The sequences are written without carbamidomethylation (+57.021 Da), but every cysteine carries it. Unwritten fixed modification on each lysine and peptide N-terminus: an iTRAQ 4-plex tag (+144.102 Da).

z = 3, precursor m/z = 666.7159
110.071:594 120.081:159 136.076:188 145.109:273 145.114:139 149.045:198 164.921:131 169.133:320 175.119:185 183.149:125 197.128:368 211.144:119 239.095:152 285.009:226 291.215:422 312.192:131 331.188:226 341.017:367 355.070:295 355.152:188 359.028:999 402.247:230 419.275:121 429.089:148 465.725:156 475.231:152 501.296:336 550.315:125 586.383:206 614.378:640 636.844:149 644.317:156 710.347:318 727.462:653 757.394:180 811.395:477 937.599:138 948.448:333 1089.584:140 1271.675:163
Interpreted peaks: {"291.215": "y1", "419.275": "y2", "550.315": "y3", "710.347": "y4", "811.395": "y5", "948.448": "y6", "1271.675": "y9", "331.188": "b1", "501.296": "b3", "614.378": "b4", "727.462": "b5", "937.599": "b7", "402.247": "y2-NH3", "465.725": "y6-H2O++", "586.383": "a4", "183.149": "int LP-CO", "211.144": "int LP", "110.071": "imm(H)", "145.109": "tag ion"}
Peptide: WLGILPLLHTCMQK (0.99)
PTMs: only the fixed ones; Precursor mass error: +3.0 ppm; Cleavages seen: 11 of 13; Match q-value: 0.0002; Source protein: E3 ubiquitin-protein ligase RNF213 (Rnf213, E9Q555); Species: Mus musculus

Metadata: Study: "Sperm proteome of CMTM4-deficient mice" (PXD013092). Organism of origin: Mus musculus. Sample conditions: material: sperm; itraq mix: Cmtm4 knockout and wild type. Digestion of the proteins employed trypsin. For these measurements the instrument was Q Exactive.